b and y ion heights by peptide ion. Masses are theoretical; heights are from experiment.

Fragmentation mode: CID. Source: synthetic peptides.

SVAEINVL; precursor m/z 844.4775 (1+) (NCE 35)
387.187 3 b4
458.297 2 y4
500.271 8 b5
587.340 2 y5
614.314 9 b6
658.377 4 y6
713.383 100 b7

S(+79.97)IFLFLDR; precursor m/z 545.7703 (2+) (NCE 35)
175.119 24 y1
281.090 16 b2
290.146 37 y2
332.195 3 y5²⁺
403.230 97 y3
405.729 33 y6²⁺
428.158 100 b3
462.271 10 y7²⁺
541.242 1 b4
550.298 16 y4
663.382 79 y5
688.311 57 b5
801.395 8 b6
810.451 53 y6
916.422 10 b7
923.535 6 y7

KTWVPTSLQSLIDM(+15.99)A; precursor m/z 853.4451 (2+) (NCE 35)
352.117 10 y3
416.229 3 b3
465.201 7 y4
515.298 52 b4
578.285 3 y5
621.348 1 b11²⁺
665.317 9 y6
713.398 6 b6
735.404 3 b13²⁺
793.376 10 y7
800.430 15 b7
808.921 17 b14²⁺
906.460 4 y8
913.514 12 b8
993.492 3 y9
1041.573 16 b9
1128.605 6 b10
1191.593 100 y11
1241.689 16 b11
1290.661 5 y12
1354.773 31 b12
1469.800 8 b13

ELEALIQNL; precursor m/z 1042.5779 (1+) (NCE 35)
372.177 2 b3
374.203 9 y3
443.214 8 b4
487.287 15 y4
556.298 47 b5
600.372 9 y5
669.382 100 b6
671.409 16 y6
797.440 39 b7
800.451 9 y7
911.483 53 b8

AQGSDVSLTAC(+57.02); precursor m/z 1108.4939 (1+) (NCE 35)
459.183 7 b5
551.249 25 y5
558.252 12 b6
645.284 13 b7
650.318 8 y6
758.368 42 b8
765.345 9 y7
852.377 3 y8
859.416 66 b9
909.398 21 y9
930.453 100 b10

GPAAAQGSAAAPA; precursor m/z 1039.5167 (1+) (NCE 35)
496.251 2 b6
640.305 1 b8
711.342 6 b9
782.379 17 b10
853.416 100 b11
950.469 3 b12

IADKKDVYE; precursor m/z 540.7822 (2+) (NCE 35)
185.128 19 b2
300.155 19 b3
311.124 46 y2
385.724 3 b7²⁺
391.208 20 y6²⁺
410.192 18 y3
428.250 3 b4
448.722 64 y7²⁺
467.256 97 b8²⁺
484.240 100 y8²⁺
525.219 8 y4
556.345 4 b5
653.314 25 y5
671.372 16 b6
770.441 51 b7
781.409 34 y6
896.436 49 y7
933.504 28 b8
967.473 13 y8

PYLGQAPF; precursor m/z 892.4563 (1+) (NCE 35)
261.123 1 b2
263.139 3 y2
334.176 2 y3
374.207 5 b3
431.229 3 b4
462.235 1 y4
519.256 9 y5
559.287 14 b5
630.325 100 b6
632.340 9 y6
727.377 4 b7

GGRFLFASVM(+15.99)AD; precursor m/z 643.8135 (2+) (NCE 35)
205.082 6 y2
271.151 5 b3
339.690 1 b6²⁺
352.117 51 y3
418.220 6 b4
451.186 19 y4
468.259 14 b9²⁺
531.304 59 b5
538.218 45 y5
541.776 57 b10²⁺
577.295 97 b11²⁺
586.792 11 y10²⁺
609.255 54 y6
615.303 20 y11²⁺
678.372 67 b6
749.409 100 b7
756.323 43 y7
836.441 34 b8
869.407 9 y8
935.510 97 b9
1016.476 5 y9
1082.545 27 b10

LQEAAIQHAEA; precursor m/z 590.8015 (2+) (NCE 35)
219.098 1 y2
242.150 11 b2
370.190 1 y7²⁺
371.193 5 b3
427.194 6 y4
442.230 5 b4
446.238 2 b8²⁺
470.230 1 y9²⁺
481.756 4 b9²⁺
513.267 7 b5
534.259 6 y10²⁺
546.278 100 b10²⁺
555.252 14 y5
626.351 5 b6
668.336 12 y6
739.373 10 y7
754.409 3 b7
810.410 9 y8
891.468 2 b8
939.453 26 y9
962.505 5 b9

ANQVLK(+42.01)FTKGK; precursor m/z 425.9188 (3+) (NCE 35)
186.087 12 b2
204.134 1 y2
290.676 4 y5²⁺
314.146 6 b3
332.229 1 y3
348.706 1 b6²⁺
375.729 11 y6²⁺
413.214 5 b4
432.271 37 y7²⁺
433.277 3 y4
481.805 46 y8²⁺
526.298 3 b5
536.811 16 b9²⁺
545.835 100 y9²⁺
580.345 8 y5
602.856 18 y10²⁺